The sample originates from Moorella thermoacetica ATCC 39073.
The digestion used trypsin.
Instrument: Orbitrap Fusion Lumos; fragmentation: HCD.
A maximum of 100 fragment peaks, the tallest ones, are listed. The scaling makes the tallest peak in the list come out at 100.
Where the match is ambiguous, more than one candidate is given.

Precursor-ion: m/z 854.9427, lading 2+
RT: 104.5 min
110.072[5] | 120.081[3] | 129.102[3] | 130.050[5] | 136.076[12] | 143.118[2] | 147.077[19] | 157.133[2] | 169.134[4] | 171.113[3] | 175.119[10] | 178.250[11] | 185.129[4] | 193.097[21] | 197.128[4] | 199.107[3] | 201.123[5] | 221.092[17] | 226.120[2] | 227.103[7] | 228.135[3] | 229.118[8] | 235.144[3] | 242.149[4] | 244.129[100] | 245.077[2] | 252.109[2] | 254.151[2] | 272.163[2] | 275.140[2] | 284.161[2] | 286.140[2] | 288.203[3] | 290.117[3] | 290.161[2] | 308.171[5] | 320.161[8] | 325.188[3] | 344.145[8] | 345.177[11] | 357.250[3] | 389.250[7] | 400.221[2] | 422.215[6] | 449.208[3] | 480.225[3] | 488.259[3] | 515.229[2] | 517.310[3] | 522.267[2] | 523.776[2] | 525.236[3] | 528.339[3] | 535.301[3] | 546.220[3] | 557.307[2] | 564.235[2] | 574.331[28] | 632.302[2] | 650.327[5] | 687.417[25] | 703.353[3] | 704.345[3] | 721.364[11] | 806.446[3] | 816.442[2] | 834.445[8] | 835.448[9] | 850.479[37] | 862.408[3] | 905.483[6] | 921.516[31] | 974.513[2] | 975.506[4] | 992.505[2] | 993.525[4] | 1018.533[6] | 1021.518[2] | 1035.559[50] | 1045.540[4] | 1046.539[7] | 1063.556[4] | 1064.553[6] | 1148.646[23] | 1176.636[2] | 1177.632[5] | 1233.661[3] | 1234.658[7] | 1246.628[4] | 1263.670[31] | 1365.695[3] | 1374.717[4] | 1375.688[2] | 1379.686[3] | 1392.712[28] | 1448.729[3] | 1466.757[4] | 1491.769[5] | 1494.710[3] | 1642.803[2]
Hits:
1. GLHNLDAIASALGMTPQ	99%
Mods: none; Monoisotopic mass: 1707.8614 Da; Precursor mass error: +5.5 ppm; Matched intensity: 41%; Backbone bonds with an ion: 14 of 16; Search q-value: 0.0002; Taxon: Moorella thermoacetica; Neutral mass: 1707.871 Da; Stretches of unproven order: G1-L2, S10-A11
Peak annotations:
- y1, 147.077
- y2, 244.129
- y3, 345.177
- b2, 171.113
- b3, 308.171
- b4, 422.215
- b5, 535.301
- b6, 650.327
- b7, 721.364
- b8, 834.445
- b9, 905.483
- b11, 1063.556
- b12, 1176.636
- b13, 1233.661
- y1-17, 130.050
- y2-18, 226.120
- y2-17, 227.103
- y5-18, 515.229
- b3-18, 290.161
- b7-18, 703.353
- b8-18, 816.442
- b10-18, 974.513
- b11-18, 1045.540
- b15-17, 1448.729
- a2, 143.118
- a8, 806.446
- a11, 1035.559
- a12, 1148.646
- internal ALG, 242.149
- internal IAS-18, 254.151
- internal IAS, 272.163
- internal GMT, 290.117
- imm H, 110.072